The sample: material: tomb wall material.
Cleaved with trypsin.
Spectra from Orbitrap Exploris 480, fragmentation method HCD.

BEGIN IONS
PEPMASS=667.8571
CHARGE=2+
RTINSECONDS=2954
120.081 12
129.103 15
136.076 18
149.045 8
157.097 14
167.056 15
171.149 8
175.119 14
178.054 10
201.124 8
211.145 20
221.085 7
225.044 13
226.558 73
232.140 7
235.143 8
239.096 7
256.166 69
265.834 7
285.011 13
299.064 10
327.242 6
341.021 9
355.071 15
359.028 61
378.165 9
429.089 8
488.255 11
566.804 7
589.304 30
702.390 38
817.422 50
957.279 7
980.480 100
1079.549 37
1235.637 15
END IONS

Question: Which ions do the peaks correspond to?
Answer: y1 at 175.119 | y2 at 232.140 | y4 at 488.255 | y5 at 589.304 | y6 at 702.390 | y7 at 817.422 | y8 at 980.480 | y9 at 1079.549 | y11 at 1235.637 | b2 at 157.097 | b3 at 256.166 | a2 at 129.103 | int. VYD at 378.165 | imm(Y) at 136.076

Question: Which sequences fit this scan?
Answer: VGVVYDITQQGR (secure, 99%)

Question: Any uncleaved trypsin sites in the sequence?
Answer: Count: 0.

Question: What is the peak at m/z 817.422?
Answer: That's y7 at m/z 817.422, in other words the last 7 residues (DITQQGR), charge 1+.

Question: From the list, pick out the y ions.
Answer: y1, y2, y4, y5, y6, y7, y8, y9 and y11.